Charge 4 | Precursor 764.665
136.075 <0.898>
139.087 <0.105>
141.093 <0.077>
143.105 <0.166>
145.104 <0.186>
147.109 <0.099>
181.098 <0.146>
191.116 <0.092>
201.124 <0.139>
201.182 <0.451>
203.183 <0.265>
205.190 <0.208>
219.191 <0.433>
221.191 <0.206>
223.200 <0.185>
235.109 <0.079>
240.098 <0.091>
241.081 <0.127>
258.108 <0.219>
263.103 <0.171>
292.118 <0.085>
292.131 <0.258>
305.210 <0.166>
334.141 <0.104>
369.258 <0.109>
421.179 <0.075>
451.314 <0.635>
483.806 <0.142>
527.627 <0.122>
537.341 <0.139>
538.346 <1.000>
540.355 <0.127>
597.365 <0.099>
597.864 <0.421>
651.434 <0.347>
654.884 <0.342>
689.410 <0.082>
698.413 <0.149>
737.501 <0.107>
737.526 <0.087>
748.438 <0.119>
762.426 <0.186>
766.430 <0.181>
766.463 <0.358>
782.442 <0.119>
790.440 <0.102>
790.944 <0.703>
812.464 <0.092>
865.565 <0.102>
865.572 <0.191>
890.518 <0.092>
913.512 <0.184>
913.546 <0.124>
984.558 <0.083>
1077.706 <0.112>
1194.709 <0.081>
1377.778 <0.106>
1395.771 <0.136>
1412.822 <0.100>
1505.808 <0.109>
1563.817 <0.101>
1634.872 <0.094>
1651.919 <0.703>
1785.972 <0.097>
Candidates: {"(+304.21)-K(+304.21)QTIDNSQGAYQEAFDISK(+304.21)": "firm"}
Mods: an iTRAQ 8-plex tag on the N-terminus, an iTRAQ 8-plex tag on K1 and an iTRAQ 8-plex tag on K19 | Chemical formula: C113[13C]21H215N34[15N]3O43 | Share of listed intensity explained: 60% | Bond coverage: 16 of 18 | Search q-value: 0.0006 | Protein: 14-3-3 protein theta (YWHAB, A0ABI7VTP6) | Location: 172-190 | Organism: Felis catus | Measured neutral mass: 3054.631 Da
Fragment ions:
451.314,y1+
538.346,y2+
651.434,y3+
766.463,y4+
913.546,y5+
984.558,y6+
737.501,b1+
369.258,b1++
865.572,b2+
483.806,b3++
540.355,b4++
1194.709,b5+
597.864,b5++
654.884,b6++
1395.771,b7+
698.413,b7++
762.426,b8++
790.944,b9++
1651.919,b10+
748.438,y4-H2O+
1377.778,b7-H2O+
689.410,b7-H2O++
1563.817,b9-NH3+
782.442,b9-NH3++
1634.872,b10-NH3+
240.098,internal-QE-H2O
258.108,internal-QE
136.075,imm(Y)
305.210,cleaved tag

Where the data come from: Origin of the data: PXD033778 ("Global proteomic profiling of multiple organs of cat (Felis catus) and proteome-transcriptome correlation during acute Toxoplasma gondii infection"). Derived from Felis catus. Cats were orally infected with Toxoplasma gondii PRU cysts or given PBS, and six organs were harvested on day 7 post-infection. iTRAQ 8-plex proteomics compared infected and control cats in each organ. Recorded for this sample: time: 7 days post-infection. Digestion protease: trypsin. The instrument in this experiment was TripleTOF 5600.